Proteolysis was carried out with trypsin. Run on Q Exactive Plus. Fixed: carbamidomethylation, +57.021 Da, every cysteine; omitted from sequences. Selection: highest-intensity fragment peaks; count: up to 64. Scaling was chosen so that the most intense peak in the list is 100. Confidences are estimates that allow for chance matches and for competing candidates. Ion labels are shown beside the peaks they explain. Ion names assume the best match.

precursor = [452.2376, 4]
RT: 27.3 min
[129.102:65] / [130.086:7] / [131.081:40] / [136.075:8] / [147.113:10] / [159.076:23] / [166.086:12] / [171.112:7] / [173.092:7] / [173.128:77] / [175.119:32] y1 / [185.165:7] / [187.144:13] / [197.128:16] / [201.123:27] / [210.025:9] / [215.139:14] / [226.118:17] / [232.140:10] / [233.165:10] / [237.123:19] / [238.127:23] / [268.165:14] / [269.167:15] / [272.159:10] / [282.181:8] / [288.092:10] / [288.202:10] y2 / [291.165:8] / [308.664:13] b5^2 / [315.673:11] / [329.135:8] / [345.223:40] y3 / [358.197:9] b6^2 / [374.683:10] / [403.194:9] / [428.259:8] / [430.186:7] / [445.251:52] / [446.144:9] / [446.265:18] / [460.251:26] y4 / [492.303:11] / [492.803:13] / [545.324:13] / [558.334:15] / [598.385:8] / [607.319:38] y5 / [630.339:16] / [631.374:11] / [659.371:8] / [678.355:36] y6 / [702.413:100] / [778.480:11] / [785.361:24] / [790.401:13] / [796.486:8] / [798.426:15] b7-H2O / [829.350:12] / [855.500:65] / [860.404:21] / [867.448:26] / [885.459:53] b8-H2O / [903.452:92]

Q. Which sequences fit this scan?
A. HLVHEVTSPQAFDGLR
How sure: firm

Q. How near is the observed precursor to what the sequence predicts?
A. The m/z should be 452.2378 in theory, so the error is -0.4 ppm.

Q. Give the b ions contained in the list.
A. b5 and b6.